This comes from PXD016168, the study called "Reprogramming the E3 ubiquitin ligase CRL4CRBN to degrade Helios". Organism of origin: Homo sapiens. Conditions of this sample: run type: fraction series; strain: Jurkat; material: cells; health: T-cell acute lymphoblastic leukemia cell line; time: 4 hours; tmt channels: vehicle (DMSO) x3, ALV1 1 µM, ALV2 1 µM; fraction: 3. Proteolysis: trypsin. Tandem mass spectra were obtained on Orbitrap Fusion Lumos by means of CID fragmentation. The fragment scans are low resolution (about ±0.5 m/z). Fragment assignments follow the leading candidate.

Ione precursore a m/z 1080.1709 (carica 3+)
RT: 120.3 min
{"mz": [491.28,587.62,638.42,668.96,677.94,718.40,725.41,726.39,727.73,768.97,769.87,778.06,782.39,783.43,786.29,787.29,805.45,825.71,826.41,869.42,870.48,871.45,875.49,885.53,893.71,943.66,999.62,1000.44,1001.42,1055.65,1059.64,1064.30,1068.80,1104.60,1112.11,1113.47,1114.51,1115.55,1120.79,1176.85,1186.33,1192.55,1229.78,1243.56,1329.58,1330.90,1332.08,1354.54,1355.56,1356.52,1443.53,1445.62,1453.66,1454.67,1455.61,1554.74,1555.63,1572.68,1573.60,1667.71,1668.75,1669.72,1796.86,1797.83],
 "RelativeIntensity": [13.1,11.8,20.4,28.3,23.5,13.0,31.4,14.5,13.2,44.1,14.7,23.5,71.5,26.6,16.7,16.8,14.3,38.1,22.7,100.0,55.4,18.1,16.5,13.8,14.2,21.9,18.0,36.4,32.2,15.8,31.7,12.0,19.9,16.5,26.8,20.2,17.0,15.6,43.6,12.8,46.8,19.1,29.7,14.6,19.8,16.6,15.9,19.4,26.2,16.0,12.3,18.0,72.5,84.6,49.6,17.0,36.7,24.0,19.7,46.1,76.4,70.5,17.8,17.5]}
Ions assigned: 491.28 y2 +DK[TMT6plex], 638.42 y3 +M[Oxidation], 725.41 y4 +S, 782.39 y5 +G, 869.42 y6 +S, 1000.44 y7 +M, 1113.47 y8 +L, 1329.58 y10 +SE, 1443.53 y11 +N, 893.71 y14 2+ +TIQ, 875.49 b6, 1104.60 b8 +ND, 1354.54 b10 +SY, 677.94 b10 2+, 1453.66 b11 +V, 1554.74 b12 +T, 778.06 b12 2+, 1667.71 b13 +I, 768.97 b12-H2O 2+, 786.29 y12 2+ or b5-H2O, 726.39 y4 M+1, 783.43 y5 M+1, 870.48 y6 M+1, 1114.51 y8 M+1
Suggested sequence: [TMT6plex]-GEDLC[Carbamidomethyl]ANDSYVTIQNSELMSGSM[Oxidation]DK[TMT6plex] (confidence 0.99)
Modifications: a TMT 6/10/11-plex tag on the N-terminus, carbamidomethylation on C5, oxidation on M23 and a TMT 6/10/11-plex tag on K25
Share of listed intensity explained: 42%
Bond coverage: 15 of 24
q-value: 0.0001
Stretches of unproven order: G1-A6, N7-D8, S9-Y10, S16-E17, D24-K25